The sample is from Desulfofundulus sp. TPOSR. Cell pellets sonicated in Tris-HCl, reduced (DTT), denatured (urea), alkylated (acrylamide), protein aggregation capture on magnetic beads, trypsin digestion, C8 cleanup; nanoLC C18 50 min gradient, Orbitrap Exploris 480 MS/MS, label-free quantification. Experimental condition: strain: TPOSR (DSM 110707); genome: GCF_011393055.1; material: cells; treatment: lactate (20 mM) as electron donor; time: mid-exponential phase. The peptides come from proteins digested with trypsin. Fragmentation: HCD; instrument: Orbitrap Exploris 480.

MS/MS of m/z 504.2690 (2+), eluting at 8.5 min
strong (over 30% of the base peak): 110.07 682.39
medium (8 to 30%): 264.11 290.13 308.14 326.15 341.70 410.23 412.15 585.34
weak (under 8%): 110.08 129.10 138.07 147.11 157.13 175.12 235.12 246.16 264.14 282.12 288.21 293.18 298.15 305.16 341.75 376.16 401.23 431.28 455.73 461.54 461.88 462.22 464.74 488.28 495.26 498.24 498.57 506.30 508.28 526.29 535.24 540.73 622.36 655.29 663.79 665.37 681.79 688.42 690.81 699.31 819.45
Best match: STHPPIAER
Posterior probability: 0.99
Mods: none
Elemental formula: C43H70N14O14
Calculated monoisotopic mass: 1006.5196 Da
Error: +3.8 ppm
Matched intensity: 70%
Bond coverage: 5 of 8
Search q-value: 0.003
Protein: Protease HtpX homolog (htpX, A0A1M6MHD0)
Observed mass: 1006.523 Da
Stretches of unproven order: S1-T2, I6-E8
Fragment ions:
ion	m/z
imm. H	110.07
y1	175.12
HP internal	235.12
y5^2+	293.18
a3	298.15
b3-H2O	308.14
b3	326.15
y6^2+	341.70
y7-H2O^2+	401.23
y7^2+	410.23
y4	488.28
prec-H2O^2+	495.26
y5	585.34
y6-NH3	665.37
y6	682.39
y7	819.45